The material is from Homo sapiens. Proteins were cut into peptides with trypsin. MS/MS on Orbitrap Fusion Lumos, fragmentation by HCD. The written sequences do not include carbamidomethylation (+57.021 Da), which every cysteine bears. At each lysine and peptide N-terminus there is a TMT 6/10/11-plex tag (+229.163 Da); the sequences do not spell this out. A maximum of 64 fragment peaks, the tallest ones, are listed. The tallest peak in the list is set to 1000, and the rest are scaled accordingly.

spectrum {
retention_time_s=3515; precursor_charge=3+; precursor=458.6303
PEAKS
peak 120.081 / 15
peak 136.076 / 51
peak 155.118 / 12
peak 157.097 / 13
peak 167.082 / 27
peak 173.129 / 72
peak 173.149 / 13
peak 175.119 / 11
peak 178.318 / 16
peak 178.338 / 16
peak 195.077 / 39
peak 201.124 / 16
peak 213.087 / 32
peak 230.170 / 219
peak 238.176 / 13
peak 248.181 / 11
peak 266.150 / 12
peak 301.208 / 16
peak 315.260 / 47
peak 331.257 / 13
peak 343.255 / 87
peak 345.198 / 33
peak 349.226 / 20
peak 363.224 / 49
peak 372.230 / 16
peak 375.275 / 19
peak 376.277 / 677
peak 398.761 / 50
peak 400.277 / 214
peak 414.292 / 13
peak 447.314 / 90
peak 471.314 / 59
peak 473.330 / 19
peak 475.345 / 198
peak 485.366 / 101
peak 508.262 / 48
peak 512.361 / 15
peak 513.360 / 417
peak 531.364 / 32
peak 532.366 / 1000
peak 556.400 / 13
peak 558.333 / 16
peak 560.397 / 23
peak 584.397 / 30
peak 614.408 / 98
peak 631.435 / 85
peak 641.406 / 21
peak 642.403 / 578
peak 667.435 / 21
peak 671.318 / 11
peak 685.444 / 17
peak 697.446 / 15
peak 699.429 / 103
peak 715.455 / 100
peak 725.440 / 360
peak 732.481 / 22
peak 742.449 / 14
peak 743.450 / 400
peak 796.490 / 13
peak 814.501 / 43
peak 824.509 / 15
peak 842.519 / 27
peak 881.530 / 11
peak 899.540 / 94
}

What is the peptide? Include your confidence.
IGLETVGVK (99%)

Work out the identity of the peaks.
  157.097 internal VG
  173.129 internal TV-CO
  201.124 internal TV
  230.170 tag ion
  238.176 y2²⁺
  315.260 a1
  343.255 b1
  376.277 y1
  400.277 b2
  475.345 y2
  485.366 a3
  513.360 b3
  532.366 y3
  614.408 y4-NH3
  631.435 y4
  642.403 b4
  715.455 y5-NH3
  725.440 b5-H2O
  732.481 y5
  743.450 b5
  824.509 b6-H2O
  842.519 b6
  881.530 b7-H2O
  899.540 b7